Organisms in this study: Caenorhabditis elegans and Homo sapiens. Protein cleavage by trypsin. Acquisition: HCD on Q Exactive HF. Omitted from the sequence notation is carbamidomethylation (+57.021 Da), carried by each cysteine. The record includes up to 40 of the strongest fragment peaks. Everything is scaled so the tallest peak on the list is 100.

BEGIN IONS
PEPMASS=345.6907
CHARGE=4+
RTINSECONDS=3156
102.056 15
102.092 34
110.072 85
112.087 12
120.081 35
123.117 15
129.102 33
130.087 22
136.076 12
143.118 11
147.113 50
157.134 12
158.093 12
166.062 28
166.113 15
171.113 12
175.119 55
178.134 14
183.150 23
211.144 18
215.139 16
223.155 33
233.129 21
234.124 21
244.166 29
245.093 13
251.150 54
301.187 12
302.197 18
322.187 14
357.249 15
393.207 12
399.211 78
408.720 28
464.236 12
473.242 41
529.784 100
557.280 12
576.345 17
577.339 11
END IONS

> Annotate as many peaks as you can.
175.12: y1
166.11: y2²⁺
408.72: y6²⁺
473.24: y7²⁺
529.78: y8²⁺
399.21: y9³⁺
322.19: b3
158.09: y1-NH3
557.28: y4-NH3
464.24: y7-H2O²⁺
157.13: a2
223.16: int(LH-CO)
251.15: int(LH)
102.06: immonium E
110.07: immonium H
112.09: immonium R-NH3

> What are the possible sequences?
ALHLEELNERR (99%)

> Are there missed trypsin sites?
1, namely after R10.

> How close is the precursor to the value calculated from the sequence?
The m/z should be 345.6902 in theory, so the error is +1.4 ppm.

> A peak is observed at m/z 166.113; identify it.
The peak at m/z 166.113 is assigned to y2²⁺, which represents the last 2 residues (RR), charge 2+.